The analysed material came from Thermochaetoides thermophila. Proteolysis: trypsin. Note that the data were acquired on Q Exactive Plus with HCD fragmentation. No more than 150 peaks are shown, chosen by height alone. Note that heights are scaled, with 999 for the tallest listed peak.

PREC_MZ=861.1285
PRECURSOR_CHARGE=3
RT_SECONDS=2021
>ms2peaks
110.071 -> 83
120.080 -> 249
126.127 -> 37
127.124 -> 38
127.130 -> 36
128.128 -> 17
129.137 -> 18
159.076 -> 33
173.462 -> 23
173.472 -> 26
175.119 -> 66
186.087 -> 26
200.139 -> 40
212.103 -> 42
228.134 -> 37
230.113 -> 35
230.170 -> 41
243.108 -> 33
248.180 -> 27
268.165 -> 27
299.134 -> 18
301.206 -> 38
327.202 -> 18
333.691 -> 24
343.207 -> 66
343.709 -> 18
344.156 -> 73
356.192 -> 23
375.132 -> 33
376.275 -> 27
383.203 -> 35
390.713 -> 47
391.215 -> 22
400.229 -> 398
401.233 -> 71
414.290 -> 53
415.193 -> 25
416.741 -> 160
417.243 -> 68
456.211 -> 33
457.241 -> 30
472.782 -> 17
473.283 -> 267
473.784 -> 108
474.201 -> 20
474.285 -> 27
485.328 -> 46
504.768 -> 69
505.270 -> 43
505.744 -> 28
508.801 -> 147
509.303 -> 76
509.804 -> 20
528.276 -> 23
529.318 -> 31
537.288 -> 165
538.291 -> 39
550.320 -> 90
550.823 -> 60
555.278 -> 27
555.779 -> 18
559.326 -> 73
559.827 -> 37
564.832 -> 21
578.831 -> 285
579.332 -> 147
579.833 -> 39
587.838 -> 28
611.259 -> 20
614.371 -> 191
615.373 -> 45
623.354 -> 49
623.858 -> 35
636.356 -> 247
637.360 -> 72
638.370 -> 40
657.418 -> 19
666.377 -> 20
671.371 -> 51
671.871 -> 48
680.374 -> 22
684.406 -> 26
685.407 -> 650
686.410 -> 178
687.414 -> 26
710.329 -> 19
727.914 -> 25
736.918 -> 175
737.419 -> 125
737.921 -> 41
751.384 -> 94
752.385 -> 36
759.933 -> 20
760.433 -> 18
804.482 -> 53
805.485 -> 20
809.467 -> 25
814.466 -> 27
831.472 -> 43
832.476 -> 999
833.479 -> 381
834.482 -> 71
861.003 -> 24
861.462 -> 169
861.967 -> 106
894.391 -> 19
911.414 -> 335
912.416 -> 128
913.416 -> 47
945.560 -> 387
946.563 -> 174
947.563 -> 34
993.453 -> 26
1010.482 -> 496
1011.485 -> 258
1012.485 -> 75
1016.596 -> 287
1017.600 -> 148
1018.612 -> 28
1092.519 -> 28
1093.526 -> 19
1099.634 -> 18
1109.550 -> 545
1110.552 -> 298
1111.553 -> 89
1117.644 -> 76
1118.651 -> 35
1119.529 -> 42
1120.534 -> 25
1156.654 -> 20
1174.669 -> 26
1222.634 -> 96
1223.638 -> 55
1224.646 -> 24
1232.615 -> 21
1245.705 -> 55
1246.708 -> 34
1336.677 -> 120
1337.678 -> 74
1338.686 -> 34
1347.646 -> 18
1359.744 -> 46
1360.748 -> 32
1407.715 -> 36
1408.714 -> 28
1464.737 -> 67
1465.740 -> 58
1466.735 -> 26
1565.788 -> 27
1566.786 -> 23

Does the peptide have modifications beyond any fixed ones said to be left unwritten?
Yes, list a TMT 6/10/11-plex tag on the N-terminus and carbamidomethylation on C16.

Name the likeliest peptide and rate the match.
[TMT6plex]-AIAEAFLATGANIVVC[Carbamidomethyl]DVHPQR
Conf.: 99%

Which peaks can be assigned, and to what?
- 110.071: H immonium
- 120.080: F immonium
- 126.127: reporter
- 127.124: reporter
- 127.130: reporter
- 128.128: reporter
- 129.137: reporter
- 159.076: internal TG
- 175.119: y1
- 186.087: internal AN
- 200.139: internal NI-CO
- 212.103: internal ATG-H2O
- 228.134: internal NI
- 230.113: internal ATG
- 230.170: cleaved tag
- 243.108: internal GAN
- 301.206: b1
- 327.202: internal NIV
- 344.156: internal TGAN
- 356.192: internal GANI
- 375.132: internal VC[Carbamidomethyl]D
- 383.203: y3-NH3
- 400.229: y3
- 401.233: y3 13C
- 414.290: b2
- 456.211: y7^2+
- 474.201: internal VVC[Carbamidomethyl]D
- 485.328: b3
- 505.744: y8^2+
- 537.288: y4
- 538.291: y4 13C
- 555.278: y9^2+
- 555.779: y9^2+ 13C
- 614.371: b4
- 615.373: b4 13C
- 636.356: y5
- 637.360: y5 13C
- 685.407: b5
- 686.410: b5 13C
- 687.414: b5 13C2
- 751.384: y6
- 752.385: y6 13C
- 804.482: a6
- 805.485: a6 13C
- 814.466: b6-H2O
- 832.476: b6
- 833.479: b6 13C
- 834.482: b6 13C2
- 894.391: y7-NH3
- 911.414: y7
- 912.416: y7 13C
- 913.416: y7 13C2
- 945.560: b7
- 946.563: b7 13C
- 947.563: b7 13C2
- 993.453: y8-NH3
- 1010.482: y8
- 1011.485: y8 13C
- 1012.485: y8 13C2
- 1016.596: b8
- 1017.600: b8 13C
- 1018.612: b8 13C2
- 1092.519: y9-NH3
- 1093.526: y9-NH3 13C
- 1099.634: b9-H2O
- 1109.550: y9
- 1110.552: y9 13C
- 1111.553: y9 13C2
- 1117.644: b9
- 1118.651: b9 13C
- 1156.654: b10-H2O
- 1174.669: b10
- 1222.634: y10
- 1223.638: y10 13C
- 1224.646: y10 13C2
- 1245.705: b11
- 1246.708: b11 13C
- 1336.677: y11
- 1337.678: y11 13C
- 1338.686: y11 13C2
- 1359.744: b12
- 1360.748: b12 13C
- 1407.715: y12
- 1408.714: y12 13C
- 1464.737: y13
- 1465.740: y13 13C
- 1466.735: y13 13C2
- 1565.788: y14
- 1566.786: y14 13C

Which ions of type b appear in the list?
b1, b2, b3, b4, b5, b6, b7, b8, b9, b10, b11 and b12.